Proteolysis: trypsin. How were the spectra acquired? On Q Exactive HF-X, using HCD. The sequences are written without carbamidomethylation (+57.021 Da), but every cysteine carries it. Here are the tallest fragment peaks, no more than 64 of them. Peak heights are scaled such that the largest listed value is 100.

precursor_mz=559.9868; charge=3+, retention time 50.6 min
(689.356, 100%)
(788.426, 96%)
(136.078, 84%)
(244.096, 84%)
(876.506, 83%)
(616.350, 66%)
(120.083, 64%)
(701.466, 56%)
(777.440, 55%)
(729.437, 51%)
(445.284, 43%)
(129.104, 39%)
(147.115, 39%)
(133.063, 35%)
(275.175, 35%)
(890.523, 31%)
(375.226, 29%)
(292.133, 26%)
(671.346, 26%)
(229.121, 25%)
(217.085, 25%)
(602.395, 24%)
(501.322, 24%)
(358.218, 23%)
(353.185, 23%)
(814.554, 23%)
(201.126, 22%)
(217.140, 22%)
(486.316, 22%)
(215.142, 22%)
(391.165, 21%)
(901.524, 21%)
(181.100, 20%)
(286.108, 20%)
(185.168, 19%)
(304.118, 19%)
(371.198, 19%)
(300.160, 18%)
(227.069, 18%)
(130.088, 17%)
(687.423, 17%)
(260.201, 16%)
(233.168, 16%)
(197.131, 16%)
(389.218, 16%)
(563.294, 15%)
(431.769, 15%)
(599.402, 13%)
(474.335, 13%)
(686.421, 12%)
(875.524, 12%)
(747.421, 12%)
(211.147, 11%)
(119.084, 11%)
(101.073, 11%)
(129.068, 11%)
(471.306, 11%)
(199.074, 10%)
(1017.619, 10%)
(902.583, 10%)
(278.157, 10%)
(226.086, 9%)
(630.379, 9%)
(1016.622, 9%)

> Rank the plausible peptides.
YQKPLFIVEN[Deamidated]GLGAK
Chance of being right: 98%

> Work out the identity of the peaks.
y7 (689.356) | y8 (788.426) | immonium Y (136.078) | immonium F (120.083) | b6 (777.440) | y5 (445.284) | y1-18 (129.104) | y1 (147.115) | y3 (275.175) | b7 (890.523) | b2 (292.133) | y7-18 (671.346) | internal PLF (358.218) | y2-17 (201.126) | internal KPLF (486.316) | y1-17 (130.088) | immonium Q (101.073) | internal PLFI (471.306)

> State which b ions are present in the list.
b2, b6 and b7.

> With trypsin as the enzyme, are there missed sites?
None.

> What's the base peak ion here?
m/z 689.356 is labelled y7, which refers to the last 7 residues (ENGLGAK), charge 1+.